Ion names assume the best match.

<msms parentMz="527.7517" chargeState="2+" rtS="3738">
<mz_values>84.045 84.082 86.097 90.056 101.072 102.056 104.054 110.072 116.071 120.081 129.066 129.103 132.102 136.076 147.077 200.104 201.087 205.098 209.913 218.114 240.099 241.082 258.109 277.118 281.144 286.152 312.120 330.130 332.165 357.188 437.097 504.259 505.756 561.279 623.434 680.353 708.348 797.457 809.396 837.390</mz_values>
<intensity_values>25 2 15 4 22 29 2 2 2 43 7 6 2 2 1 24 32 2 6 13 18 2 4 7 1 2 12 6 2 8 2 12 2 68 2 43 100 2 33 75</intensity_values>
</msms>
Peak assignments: 90.056 -> y1, 218.114 -> y2, 286.152 -> b2, 357.188 -> b3, 504.259 -> b4, 561.279 -> b5, 281.144 -> b5²⁺, 708.348 -> b6, 837.390 -> b7, 200.104 -> y2-H2O, 201.087 -> y2-NH3, 330.130 -> y3-NH3, 680.353 -> a6, 809.396 -> a7, 205.098 -> int. FG, 240.099 -> int. EQ-H2O, 258.109 -> int. EQ, 277.118 -> int. FE, 84.045 -> immonium E-H2O, 101.072 -> immonium Q, 102.056 -> immonium E, 120.081 -> immonium F
Peptide: REAFGFEQA (0.99)
Mods: none; Formula: C47H67N13O15; Calculated mass: 1053.4880 Da; Precursor mass error: +0.8 ppm; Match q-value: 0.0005; From protein: Lysine-specific demethylase 5A (KDM5A, P29375); Neutral mass: 1053.489 Da; Order not fixed by the main ion series: R1-E2

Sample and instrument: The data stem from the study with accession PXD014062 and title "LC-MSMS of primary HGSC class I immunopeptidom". Source organism: Homo sapiens. Sample details: material: ovarian tumor tissue; clinical group: high-grade serous ovarian carcinoma; extract: MHC class I immunoprecipitated peptides (W6/32). These peptides were analyzed without prior protease digestion. The instrument was Q Exactive HF.